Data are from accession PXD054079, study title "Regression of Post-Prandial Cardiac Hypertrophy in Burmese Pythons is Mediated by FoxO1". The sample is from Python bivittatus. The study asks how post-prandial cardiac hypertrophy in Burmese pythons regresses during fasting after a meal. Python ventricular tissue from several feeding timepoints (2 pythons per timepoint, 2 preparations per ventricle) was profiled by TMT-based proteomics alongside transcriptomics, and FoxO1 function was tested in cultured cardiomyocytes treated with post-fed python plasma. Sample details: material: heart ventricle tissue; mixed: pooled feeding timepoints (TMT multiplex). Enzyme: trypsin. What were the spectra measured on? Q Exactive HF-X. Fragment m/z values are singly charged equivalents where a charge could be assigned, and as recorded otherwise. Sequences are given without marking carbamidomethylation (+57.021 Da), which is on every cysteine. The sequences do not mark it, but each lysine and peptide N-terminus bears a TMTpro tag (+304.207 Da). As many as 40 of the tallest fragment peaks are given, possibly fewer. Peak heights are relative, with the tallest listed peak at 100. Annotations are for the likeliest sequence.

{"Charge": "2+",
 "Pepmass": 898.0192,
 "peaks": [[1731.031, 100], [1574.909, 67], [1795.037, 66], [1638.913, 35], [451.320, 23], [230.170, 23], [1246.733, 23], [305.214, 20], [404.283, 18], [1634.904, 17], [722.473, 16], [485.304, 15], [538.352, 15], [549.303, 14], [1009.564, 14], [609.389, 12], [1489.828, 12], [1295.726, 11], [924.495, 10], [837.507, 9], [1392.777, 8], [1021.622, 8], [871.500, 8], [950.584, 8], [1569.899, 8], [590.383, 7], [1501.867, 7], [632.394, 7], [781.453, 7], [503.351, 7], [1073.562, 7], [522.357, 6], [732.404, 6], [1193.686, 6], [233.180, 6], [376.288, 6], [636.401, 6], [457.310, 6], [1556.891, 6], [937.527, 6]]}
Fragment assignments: 451.320 [y1]; 538.352 [y2]; 609.389 [y3]; 722.473 [y4]; 837.507 [y5]; 950.584 [y6]; 1021.622 [y7]; 1246.733 [y9]; 549.303 [b2]; 1073.562 [b7]; 485.304 [b2-CH4SO]; 781.453 [b5-CH4SO]; 1009.564 [b7-CH4SO]; 1193.686 [b9-CH4SO]; 1795.037 [prec]; 305.214 [cleaved tag]
First choice: PM[Oxidation]PQALDLASK - 0.75; P[Oxidation]MPQALDLASK - 0.25
Same sequence; the site is what is uncertain.
Source protein: Alpha-2-macroglobulin-like protein 1 (LOC103063139, A0A9F5J6T7) | Position in protein: 749-759 | Protein's organism: Python bivittatus